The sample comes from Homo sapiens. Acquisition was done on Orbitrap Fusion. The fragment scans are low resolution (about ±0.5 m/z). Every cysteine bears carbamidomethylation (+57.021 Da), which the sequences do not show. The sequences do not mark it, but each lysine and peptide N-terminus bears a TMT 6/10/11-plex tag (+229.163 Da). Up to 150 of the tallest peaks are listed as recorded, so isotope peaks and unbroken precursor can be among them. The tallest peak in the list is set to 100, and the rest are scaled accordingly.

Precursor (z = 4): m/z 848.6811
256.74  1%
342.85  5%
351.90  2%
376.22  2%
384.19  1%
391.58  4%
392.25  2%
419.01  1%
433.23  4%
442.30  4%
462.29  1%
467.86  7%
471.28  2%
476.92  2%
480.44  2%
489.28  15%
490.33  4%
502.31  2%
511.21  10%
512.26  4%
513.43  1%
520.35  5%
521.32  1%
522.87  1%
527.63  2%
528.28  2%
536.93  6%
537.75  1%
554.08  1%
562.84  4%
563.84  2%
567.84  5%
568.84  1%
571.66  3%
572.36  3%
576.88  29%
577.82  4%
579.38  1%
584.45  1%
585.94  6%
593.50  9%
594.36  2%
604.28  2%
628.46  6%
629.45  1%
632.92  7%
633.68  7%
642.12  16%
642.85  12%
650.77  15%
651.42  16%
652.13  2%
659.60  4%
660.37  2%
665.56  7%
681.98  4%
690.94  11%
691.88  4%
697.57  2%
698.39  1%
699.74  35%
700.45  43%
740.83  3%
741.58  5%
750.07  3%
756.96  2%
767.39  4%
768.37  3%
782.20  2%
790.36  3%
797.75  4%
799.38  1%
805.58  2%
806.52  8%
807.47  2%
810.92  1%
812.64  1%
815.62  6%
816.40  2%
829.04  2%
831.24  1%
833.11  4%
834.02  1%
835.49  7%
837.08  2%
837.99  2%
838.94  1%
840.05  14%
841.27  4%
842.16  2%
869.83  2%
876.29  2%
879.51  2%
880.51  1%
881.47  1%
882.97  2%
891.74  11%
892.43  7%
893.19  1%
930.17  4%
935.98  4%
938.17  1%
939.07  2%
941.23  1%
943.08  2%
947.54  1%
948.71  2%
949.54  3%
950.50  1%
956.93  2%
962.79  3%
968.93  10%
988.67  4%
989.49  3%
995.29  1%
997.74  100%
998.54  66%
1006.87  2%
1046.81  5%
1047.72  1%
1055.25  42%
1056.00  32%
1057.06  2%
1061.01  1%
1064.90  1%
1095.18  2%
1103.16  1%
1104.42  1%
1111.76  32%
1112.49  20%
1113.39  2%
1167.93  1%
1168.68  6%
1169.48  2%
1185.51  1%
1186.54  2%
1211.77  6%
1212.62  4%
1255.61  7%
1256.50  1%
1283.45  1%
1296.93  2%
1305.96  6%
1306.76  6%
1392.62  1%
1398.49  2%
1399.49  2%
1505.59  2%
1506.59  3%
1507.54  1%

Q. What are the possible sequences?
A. RGS(ph)GDTSSLIDPDTSLSELRDIYDLK [high]

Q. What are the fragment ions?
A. y1 at 376.22; y2 at 489.28; y3 at 604.28; y13(2+) at 891.74; y15(2+) at 997.74; y16(2+) at 1055.25; y17(2+) at 1111.76; y19(2+) at 1211.77; b5 at 782.20; b10(2+) at 642.12; b24(3+) at 968.93; b5-H3PO4(2+) at 342.85; b8-H3PO4(2+) at 480.44; b9-H3PO4(2+) at 536.93; b10-H3PO4(2+) at 593.50; b11-H3PO4(2+) at 650.77; b11-H2O(2+) at 690.94; b13-H3PO4(2+) at 756.96; b11(2+) or b12-H3PO4(2+) at 699.74; b19-NH3(2+) or b19-H2O(2+) at 1112.49; y2 isotope at 490.33